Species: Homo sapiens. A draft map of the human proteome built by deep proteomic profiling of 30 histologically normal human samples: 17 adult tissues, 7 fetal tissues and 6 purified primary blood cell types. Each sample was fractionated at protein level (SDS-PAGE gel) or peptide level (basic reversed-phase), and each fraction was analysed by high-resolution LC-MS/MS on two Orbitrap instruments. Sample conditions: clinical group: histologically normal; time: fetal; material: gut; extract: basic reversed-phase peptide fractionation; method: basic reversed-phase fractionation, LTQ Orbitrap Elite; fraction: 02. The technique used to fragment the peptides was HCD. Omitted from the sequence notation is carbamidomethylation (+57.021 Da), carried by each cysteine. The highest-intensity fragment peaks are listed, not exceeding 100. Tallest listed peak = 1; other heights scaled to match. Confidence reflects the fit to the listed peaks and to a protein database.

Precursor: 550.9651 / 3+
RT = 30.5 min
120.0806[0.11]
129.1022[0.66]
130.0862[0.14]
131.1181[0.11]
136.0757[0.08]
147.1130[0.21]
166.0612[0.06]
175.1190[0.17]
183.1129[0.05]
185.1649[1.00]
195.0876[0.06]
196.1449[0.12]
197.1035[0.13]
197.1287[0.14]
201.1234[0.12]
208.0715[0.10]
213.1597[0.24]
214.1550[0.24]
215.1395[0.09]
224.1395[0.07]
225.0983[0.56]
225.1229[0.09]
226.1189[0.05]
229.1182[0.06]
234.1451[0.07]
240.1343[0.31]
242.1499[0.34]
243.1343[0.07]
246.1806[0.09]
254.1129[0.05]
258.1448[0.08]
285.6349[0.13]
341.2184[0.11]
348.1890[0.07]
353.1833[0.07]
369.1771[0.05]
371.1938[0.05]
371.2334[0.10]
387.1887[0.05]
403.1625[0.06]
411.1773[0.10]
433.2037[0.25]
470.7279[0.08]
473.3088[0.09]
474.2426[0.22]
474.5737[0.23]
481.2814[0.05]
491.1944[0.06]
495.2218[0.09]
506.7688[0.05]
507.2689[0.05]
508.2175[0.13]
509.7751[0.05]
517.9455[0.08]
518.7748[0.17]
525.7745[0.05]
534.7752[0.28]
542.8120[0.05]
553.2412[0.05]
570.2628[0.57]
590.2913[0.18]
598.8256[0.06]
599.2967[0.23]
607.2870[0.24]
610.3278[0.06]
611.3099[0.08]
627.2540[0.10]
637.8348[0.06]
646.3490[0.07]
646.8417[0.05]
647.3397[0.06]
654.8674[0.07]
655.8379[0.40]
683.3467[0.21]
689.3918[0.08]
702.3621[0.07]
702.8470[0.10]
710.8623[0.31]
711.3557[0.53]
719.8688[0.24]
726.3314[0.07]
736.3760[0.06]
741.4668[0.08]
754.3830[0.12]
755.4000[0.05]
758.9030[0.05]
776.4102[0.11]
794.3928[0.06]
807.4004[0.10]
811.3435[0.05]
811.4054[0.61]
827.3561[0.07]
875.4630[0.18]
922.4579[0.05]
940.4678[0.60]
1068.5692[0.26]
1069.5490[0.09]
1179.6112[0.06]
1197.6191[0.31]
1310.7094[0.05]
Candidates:
1. VLQIEKEGAIHREE: 0.99
Monoisotopic mass: 1649.8737 Da | Explained intensity: 42% | Bonds covered: 11 of 13 | Observed mass: 1649.873 Da | Residues the ladder does not order: R12-E14
Fragment assignments:
433.2037  y(3)
570.2628  y(4)
285.6349  y(4)^2+
683.3467  y(5)
754.3830  y(6)
811.4054  y(7)
470.7279  y(8)^2+
534.7752  y(9)^2+
599.2967  y(10)^2+
655.8379  y(11)^2+
719.8688  y(12)^2+
776.4102  y(13)^2+
517.9455  y(13)^3+
213.1597  b(2)
341.2184  b(3)
553.2412  y(4)-NH3
736.3760  y(6)-H2O
525.7745  y(9)-H2O^2+
590.2913  y(10)-H2O^2+
710.8623  y(12)-H2O^2+
711.3557  y(12)-NH3^2+
185.1649  a(2)
242.1499  internal GAI
353.1833  internal QIE-H2O
369.1771  internal EKE-H2O
371.1938  internal QIE
387.1887  internal EKE